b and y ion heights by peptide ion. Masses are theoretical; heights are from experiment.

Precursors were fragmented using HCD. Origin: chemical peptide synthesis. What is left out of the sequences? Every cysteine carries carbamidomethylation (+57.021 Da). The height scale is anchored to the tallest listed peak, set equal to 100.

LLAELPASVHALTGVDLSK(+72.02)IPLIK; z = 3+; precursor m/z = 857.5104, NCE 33
147.1128	7	y_1
227.1754	54	b_2
260.1969	15	y_2
298.2125	19	b_3
373.2809	3	y_3
427.2551	32	b_4
470.3337	100	y_4
540.3392	4	b_5
583.4178	12	y_5
783.5339	4	y_6
839.0009	10	y_15²⁺
870.5659	10	y_7
983.6500	9	y_8
1016.0961	22	y_19²⁺
1072.6381	6	y_20²⁺
1098.6769	10	y_9
1137.1594	2	y_21²⁺
1172.6780	13	y_22²⁺
1197.7454	2	y_10
1215.7096	1	b_12
1229.2200	1	y_23²⁺
1254.7667	11	y_11
1355.8145	14	y_12
1468.8986	9	y_13
1539.9357	12	y_14
1676.9945	8	y_15
1776.0630	1	y_16

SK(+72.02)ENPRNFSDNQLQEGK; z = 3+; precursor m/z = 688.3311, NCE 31
147.1128	22	y_1
204.1343	62	y_2
288.1554	96	b_2
333.1768	25	y_3
351.6927	2	y_6²⁺
392.7010	5	b_6²⁺
417.1980	42	b_3
449.7225	8	b_7²⁺
461.2354	17	y_4
523.2567	2	b_8²⁺
531.2409	18	b_4
566.7727	3	b_9²⁺
574.3195	45	y_5
624.2862	9	b_10²⁺
628.2937	3	b_5
681.3077	1	b_11²⁺
702.3781	7	y_6
718.3499	6	y_12²⁺
745.3369	8	b_12²⁺
766.8762	59	y_13²⁺
784.3948	5	b_6
801.8790	1	b_13²⁺
816.4210	14	y_7
823.8977	52	y_14²⁺
865.9083	1	b_14²⁺
888.4190	100	y_15²⁺
898.4377	2	b_7
931.4479	24	y_8
988.4771	8	y_16²⁺
1018.4800	11	y_9
1045.5061	5	b_8
1132.5382	6	b_9
1165.5483	2	y_10
1247.5651	5	b_10
1279.5913	2	y_11
1361.6080	1	b_11
1435.6924	1	y_12
1602.7507	1	b_13

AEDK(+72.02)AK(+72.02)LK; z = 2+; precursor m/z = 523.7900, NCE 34
147.1128	55	y_1
201.0870	45	b_2
260.1969	35	y_2
316.1139	8	b_3
366.2367	5	y_5²⁺
423.7502	8	y_6²⁺
460.3130	27	y_3
516.2300	12	b_4
531.3501	68	y_4
731.4662	26	y_5
846.4931	100	y_6
975.5357	9	y_7

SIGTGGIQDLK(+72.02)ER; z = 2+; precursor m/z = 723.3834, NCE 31
175.1190	33	y_1
201.1234	2	b_2
258.1448	69	b_3
304.1616	1	y_2
416.2140	1	b_5
473.2354	1	b_6
504.2776	58	y_3
571.8062	1	b_11²⁺
594.8146	2	y_10²⁺
617.3617	42	y_4
623.3253	1	y_11²⁺
636.3275	1	b_12²⁺
679.8674	1	y_12²⁺
714.3781	4	b_8
829.4050	5	b_9
942.4891	3	b_10
1142.6052	1	b_11
1188.6219	100	y_10
1245.6433	1	y_11
1271.6478	1	b_12

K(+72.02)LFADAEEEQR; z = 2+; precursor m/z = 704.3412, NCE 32
175.1190	9	y_1
303.1775	14	y_2
314.2074	33	b_2
432.2201	6	y_3
461.2758	32	b_3
474.2069	2	y_8²⁺
532.3130	3	b_4
547.7411	1	y_9²⁺
561.2627	7	y_4
604.2831	1	y_10²⁺
647.3399	2	b_5
690.3053	8	y_5
761.3424	29	y_6
876.3694	33	y_7
947.4065	35	y_8
976.4622	1	b_8
1094.4749	100	y_9
1105.5048	1	b_9
1207.5590	14	y_10

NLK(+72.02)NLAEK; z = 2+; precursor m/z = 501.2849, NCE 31
147.1128	73	y_1
228.1343	34	b_2
276.1554	17	y_2
328.1923	5	b_5²⁺
347.1925	9	y_3
387.7214	1	y_6²⁺
428.2504	25	b_3
444.2635	10	y_7²⁺
460.2766	11	y_4
542.2933	3	b_4
574.3195	60	y_5
655.3774	1	b_5
774.4356	100	y_6
887.5197	5	y_7

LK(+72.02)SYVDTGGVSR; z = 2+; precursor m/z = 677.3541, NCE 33
175.1190	13	y_1
262.1510	2	y_2
314.2074	23	b_2
361.2194	1	y_3
401.2395	10	b_3
418.2408	6	y_4
475.2623	5	y_5
564.3028	1	b_4
576.3100	25	y_6
620.8120	2	y_11²⁺
663.3712	1	b_5
691.3369	22	y_7
790.4053	18	y_8
936.4673	1	b_8
953.4687	21	y_9
1040.5007	100	y_10
1240.6168	3	y_11

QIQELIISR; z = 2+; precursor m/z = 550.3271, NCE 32
175.1190	73	y_1
242.1499	28	b_2
262.1510	53	y_2
370.2085	8	b_3
375.2350	100	y_3
429.7558	3	y_7²⁺
488.3191	74	y_4
499.2511	4	b_4
601.4032	51	y_5
612.3351	15	b_5
730.4457	66	y_6
858.5043	81	y_7

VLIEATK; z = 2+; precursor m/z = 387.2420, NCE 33
147.1128	100	y_1
213.1598	25	b_2
248.1605	44	y_2
319.1976	53	y_3
448.2402	40	y_4
561.3243	48	y_5
674.4083	26	y_6